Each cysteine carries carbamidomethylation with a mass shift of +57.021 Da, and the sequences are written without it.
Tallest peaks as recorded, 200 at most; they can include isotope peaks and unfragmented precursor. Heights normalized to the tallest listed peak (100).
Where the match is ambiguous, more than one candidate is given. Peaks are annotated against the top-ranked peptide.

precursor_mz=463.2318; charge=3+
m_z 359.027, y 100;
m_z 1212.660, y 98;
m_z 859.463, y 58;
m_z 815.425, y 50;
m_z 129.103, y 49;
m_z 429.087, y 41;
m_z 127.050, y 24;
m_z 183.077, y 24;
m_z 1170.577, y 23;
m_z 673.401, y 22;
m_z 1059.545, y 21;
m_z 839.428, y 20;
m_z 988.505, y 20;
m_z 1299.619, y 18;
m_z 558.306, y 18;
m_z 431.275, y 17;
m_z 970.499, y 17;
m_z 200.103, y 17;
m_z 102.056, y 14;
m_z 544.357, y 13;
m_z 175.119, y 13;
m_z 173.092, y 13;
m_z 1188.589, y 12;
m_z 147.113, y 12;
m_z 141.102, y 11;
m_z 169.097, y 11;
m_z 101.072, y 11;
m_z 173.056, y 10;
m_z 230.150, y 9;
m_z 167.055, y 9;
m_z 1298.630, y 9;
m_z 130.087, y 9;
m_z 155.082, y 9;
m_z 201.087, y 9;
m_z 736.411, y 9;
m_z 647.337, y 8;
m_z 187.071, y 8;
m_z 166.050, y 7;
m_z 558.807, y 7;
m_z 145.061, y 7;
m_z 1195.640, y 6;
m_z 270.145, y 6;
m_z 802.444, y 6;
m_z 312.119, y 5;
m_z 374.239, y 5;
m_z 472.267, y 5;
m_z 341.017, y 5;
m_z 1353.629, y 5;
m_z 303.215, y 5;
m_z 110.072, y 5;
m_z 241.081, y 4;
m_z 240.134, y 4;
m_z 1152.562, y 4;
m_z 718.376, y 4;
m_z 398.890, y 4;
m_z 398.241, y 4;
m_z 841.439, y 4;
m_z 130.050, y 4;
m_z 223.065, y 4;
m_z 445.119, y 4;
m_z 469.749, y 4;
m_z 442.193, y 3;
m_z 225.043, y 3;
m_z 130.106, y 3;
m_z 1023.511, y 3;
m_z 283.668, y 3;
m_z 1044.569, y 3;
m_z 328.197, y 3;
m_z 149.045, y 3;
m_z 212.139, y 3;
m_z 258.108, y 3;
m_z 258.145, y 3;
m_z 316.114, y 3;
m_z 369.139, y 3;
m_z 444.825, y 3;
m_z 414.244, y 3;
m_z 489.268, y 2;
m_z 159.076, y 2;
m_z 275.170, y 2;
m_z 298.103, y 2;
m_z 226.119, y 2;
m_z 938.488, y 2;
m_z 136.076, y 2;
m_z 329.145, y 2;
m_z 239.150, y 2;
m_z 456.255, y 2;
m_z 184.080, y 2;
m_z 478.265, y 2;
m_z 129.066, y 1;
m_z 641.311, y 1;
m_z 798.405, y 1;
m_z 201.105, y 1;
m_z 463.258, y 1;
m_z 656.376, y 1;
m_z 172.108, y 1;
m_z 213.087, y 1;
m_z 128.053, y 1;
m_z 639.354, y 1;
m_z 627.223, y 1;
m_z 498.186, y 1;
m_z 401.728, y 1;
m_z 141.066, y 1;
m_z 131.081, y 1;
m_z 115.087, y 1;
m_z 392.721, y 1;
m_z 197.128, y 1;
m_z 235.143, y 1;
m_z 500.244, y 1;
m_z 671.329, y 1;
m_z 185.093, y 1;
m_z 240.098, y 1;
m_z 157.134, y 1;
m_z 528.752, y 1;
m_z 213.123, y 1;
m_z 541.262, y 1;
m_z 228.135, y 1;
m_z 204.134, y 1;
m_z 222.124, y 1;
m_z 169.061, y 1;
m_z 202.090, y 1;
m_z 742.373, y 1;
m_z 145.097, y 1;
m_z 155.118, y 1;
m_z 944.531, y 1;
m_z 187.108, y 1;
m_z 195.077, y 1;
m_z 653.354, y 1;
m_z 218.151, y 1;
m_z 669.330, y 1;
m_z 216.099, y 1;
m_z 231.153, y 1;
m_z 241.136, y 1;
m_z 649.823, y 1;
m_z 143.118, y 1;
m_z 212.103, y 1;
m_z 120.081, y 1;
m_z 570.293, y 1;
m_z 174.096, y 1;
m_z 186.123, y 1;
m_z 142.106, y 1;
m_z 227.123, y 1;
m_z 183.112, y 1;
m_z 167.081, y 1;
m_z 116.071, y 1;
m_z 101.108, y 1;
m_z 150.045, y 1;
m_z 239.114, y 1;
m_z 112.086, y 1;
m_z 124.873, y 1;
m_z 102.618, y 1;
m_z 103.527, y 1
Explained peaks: 175.119 y1, 303.215 y2, 431.275 y3, 544.357 y4, 673.401 y5, 802.444 y6, 401.728 y6++, 859.463 y7, 988.505 y8, 1059.545 y9, 1188.589 y10, 200.103 b2, 329.145 b3, 414.244 y3-NH3, 656.376 y5-NH3, 328.197 y5-H2O++, 392.721 y6-H2O++, 970.499 y8-H2O, 1170.577 y10-H2O, 1298.630 y11-H2O, 1299.619 y11-NH3, 649.823 y11-H2O++, 183.077 b2-NH3, 312.119 b3-NH3, 172.108 a2, 240.098 int AEG-H2O, 258.108 int AEG, 298.103 int EGE-H2O, 316.114 int EGE, 101.072 immonium Q, 101.108 immonium K, 102.056 immonium E, 112.086 immonium R-NH3, 184.080 b2-NH3 isotope, 201.105 b2 isotope
Peptide call: AQEAEGEEIQKR
Estimated probability: 0.99
Chemical formula: C56H94N18O23 | Monoisotopic mass: 1386.6739 Da | Intensity explained: 33% | Bonds covered: 10 of 11 | Protein: Paraflagellar rod component Par4, putative (Tb05.45E22.830, Q57Z01) | Position in protein: 26-37 | Species: Trypanosoma brucei

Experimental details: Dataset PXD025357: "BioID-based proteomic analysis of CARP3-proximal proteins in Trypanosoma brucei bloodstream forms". Organism(s): Trypanosoma brucei. Sample details: material: cells; time: bloodstream form. Digestion of the proteins employed trypsin. MS instrument: Q Exactive. Where isotope peaks gave a fragment's charge, it was converted to its singly charged m/z.